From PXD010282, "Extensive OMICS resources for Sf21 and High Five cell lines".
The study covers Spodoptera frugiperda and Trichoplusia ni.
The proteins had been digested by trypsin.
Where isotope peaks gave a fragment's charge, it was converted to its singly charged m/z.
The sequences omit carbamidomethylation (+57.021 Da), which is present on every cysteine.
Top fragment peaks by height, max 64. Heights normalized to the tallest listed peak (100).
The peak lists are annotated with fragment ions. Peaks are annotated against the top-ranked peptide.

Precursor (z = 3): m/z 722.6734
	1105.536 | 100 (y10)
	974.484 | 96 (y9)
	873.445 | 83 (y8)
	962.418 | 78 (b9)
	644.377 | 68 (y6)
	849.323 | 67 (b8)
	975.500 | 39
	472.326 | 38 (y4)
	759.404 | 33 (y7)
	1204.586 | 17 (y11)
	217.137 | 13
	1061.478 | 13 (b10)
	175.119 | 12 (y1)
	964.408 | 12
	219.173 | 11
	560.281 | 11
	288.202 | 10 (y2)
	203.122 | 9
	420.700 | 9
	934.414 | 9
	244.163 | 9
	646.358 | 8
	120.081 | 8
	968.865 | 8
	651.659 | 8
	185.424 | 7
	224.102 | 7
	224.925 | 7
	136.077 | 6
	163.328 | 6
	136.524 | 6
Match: M(+15.99)LMDPMGGIVMTNDGN(+0.98)AILR
Confidence: very weak, 35%
Lower-ranked matches: MLM(+15.99)DPMGGIVMTNDGN(+0.98)AILR (very weak, 35%); MLMDPM(+15.99)GGIVMTNDGN(+0.98)AILR (very weak, 25%)
The site of the modification is ambiguous.
Observed mass: 2164.998 Da